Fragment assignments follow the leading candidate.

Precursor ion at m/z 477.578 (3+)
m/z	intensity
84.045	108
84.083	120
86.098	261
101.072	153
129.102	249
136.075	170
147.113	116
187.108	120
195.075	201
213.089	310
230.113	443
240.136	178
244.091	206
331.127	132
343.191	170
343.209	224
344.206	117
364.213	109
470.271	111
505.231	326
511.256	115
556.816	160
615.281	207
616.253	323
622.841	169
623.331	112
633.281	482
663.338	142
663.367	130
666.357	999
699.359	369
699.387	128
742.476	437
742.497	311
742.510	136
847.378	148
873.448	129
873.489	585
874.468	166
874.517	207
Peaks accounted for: y5 at 633.281, b2 at 230.113, b6 at 699.359, y4 at 505.231, y5-NH3 at 616.253, b2-NH3 at 213.089, Imm-L/I at 86.098, y1-H2O at 129.102, y5-H2O at 615.281, Imm-Q at 101.072, y7 at 847.378, y1 at 147.113, Imm-E-H2O at 84.045
Plausible peptides: {"TQLLQDVQDENK": "99%"}
Modifications: none; Molecular formula: C59H99N17O24; Theoretical neutral mass: 1429.7049 Da; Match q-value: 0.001; Measured neutral mass: 1429.712 Da; Residues whose order the peaks leave open: T1-Q2, L3-Q5, D9-N11

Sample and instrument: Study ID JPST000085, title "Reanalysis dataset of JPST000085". The sample comes from Homo sapiens. Sample conditions: strain: 585A1 induced pluripotent stem cell line; material: cells. enzyme=trypsin. Analysis was carried out on TripleTOF 5600.